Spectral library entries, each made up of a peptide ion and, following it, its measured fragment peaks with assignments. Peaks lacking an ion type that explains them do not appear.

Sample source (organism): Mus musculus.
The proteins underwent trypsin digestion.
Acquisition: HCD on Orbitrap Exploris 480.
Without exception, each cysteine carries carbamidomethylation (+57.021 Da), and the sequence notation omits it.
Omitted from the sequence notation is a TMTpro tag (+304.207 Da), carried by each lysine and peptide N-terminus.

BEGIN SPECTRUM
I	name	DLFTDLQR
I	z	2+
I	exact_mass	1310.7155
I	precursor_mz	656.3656
Ion m/z|intensity|assignment
101.071|6|Q immonium
112.087|6|R-NH3 immonium
120.081|16|F immonium
158.092|8|y1-NH3
175.119|59|y1
242.150|7|internal LQ
286.151|13|y2-NH3
303.177|9|y2
399.235|7|y3-NH3
416.261|100|y3
420.241|24|b1
477.234|6|internal LFTD
514.262|5|y4-NH3
531.288|7|y4
533.325|23|b2
632.336|5|y5
680.393|16|b3
779.404|8|y6
781.440|5|b4
892.488|82|y7
896.468|53|b5
1009.553|6|b6
END SPECTRUM
Match confidence: confident